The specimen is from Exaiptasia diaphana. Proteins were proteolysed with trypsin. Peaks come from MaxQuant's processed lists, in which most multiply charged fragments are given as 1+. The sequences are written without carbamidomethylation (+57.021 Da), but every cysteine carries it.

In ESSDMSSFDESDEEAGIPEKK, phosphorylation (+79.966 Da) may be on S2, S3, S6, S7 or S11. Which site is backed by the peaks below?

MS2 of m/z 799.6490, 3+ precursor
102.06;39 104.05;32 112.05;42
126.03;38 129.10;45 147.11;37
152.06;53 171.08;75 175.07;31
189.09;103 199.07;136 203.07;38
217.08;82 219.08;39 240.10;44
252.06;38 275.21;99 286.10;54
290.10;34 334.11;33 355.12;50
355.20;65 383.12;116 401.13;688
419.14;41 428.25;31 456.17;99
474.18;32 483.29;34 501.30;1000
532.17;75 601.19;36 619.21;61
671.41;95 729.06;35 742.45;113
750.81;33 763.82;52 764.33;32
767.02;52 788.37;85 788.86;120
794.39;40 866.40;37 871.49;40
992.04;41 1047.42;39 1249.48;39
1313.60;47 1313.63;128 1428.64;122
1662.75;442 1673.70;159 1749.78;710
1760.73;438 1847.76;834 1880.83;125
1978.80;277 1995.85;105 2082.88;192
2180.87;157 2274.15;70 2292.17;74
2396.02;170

For y13 2+ at 763.82 and y14 at 1673.70, S11 gives a match and placement on S7 gives none. There is a fit between y13 2+ at 763.82, y14 at 1673.70 and y15 at 1760.73 and S11, and none between y13 2+ at 763.82, y14 at 1673.70 and y15 at 1760.73 and S6. Compatible with y15 at 1760.73, y16 at 1847.76 and y17 at 1978.80: S11. Not compatible: S3. The modification is placed on S11, which gives ESSDMSSFDES(ph)DEEAGIPEKK.

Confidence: 99%
Marked peaks:
102.06	a1
104.05	immonium M
129.10	y1-H2O
147.11	y1
175.07	internal SS
189.09	a2
199.07	b2-H2O
203.07	internal SD
217.08	b2
219.08	internal MS
275.21	y2
286.10	b3-H2O
290.10	internal SSD
334.11	internal SDM
355.20	internal PEK
401.13	b4-H2O
419.14	b4
483.29	y4-H2O
501.30	y4
532.17	b5-H2O
619.21	b6-H2O
671.41	y6
742.45	y7
763.82	y13 2+
788.37	y14-H3PO4 2+
788.86	y14-H3PO4 2+ 13C
871.49	y8
1047.42	y18 2+
1313.63	y12-H3PO4
1428.64	y13-H3PO4
1662.75	y15-H3PO4
1673.70	y14
1749.78	y16-H3PO4
1760.73	y15
1847.76	y16
1880.83	y17-H3PO4
1978.80	y17
1995.85	y18-H3PO4
2082.88	y19-H3PO4
2180.87	y19